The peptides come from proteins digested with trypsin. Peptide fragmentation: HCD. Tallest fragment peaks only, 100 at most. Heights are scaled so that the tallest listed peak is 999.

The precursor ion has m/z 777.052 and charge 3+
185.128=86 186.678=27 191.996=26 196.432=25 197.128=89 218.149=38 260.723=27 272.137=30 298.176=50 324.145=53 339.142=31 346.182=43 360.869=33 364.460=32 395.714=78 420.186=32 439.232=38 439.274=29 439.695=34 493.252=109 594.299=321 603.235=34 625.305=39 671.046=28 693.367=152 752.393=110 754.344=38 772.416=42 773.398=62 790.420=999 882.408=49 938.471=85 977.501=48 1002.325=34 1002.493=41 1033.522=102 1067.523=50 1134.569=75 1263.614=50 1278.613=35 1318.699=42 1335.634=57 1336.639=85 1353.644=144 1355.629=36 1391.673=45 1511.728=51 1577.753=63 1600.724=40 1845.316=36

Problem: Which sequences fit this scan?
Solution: AIETSLHWQETGWPVTFGNR
Estimated confidence: very high, 99%

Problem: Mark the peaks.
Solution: 790.420 = y7 | 594.299 = y5 | 693.367 = y6 | 1353.644 = b12 | 752.393 = b7 | 493.252 = y4 | 1033.522 = y9 | 197.128 = internal PV | 185.128 = b2 | 1336.639 = b12-H2O isotope | 938.471 = b8 | 395.714 = y7^2+ | 1134.569 = y10 | 1577.753 = y13 | 773.398 = y7-NH3 | 1335.634 = b12-H2O | 324.145 = internal HW | 1263.614 = y11 | 298.176 = internal PVT | 1391.673 = y12 | 346.182 = y3 | 772.416 = y7-H2O | 439.232 = internal TSLH | 1278.613 = b11-H2O | 420.186 = internal TFGN | 272.137 = y2-NH3

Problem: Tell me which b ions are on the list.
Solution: b2, b7, b8 and b12.

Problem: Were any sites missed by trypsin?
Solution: Zero.

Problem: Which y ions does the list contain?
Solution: y3, y4, y5, y6, y7, y9, y10, y11, y12 and y13.

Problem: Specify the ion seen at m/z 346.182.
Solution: The signal at m/z 346.182 corresponds to y3, namely the last 3 residues (GNR), charge 1+.